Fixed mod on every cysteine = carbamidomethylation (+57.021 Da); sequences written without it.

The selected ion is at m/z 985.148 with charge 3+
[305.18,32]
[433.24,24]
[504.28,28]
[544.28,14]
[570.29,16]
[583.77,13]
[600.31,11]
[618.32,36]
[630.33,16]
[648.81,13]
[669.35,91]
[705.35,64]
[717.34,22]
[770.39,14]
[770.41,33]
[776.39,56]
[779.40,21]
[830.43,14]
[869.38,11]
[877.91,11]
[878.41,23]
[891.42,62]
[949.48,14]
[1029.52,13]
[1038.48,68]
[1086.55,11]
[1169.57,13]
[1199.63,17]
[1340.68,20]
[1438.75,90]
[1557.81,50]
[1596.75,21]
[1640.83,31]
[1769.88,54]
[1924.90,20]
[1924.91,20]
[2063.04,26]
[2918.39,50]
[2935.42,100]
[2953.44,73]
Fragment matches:
305.18	y3 +TGK
433.24	y4 +Q
504.28	y5 +A
618.32	y6 +N
705.35	y7 +S
776.39	y8 +A
891.42	y9 +D
1038.48	y10 +F
583.77	y11^2 +Q
1596.75	y15
877.91	y17^2 +GT
1924.91	y19 +GI
570.29	b6
669.35	b7 +V
770.41	b8 +T
1029.52	b11 +STA
1086.55	b12 +G
1199.63	b13 +I
1557.81	b17
2063.04	b21
600.31	y6-18
869.38	y17-17^2
1340.68	b15-17
1438.75	b16-18
1640.83	b18-18
1769.88	b19-18
2953.44	prec
Interpretation: VALNGDVTSTAGIGTVTTEQFDASNAQTGK (very strong, 99%)
Mods: none
Protein's organism: Akkermansia muciniphila
Precursor neutral mass: 2952.422 Da

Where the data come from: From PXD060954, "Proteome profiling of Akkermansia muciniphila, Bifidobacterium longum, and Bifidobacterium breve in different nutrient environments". Source species: Akkermansia muciniphila ATCC BAA-835. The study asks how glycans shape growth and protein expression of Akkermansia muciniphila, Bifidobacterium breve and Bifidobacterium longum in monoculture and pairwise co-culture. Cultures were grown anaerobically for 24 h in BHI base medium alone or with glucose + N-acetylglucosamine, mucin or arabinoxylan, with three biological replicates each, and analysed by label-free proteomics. Sample conditions: strain: ATCC BAA-835; treatment: monoculture; medium: BHI base medium; material: cell pellet; time: 24 h. Digestion of the proteins employed trypsin. For these measurements the instrument was timsTOF Pro.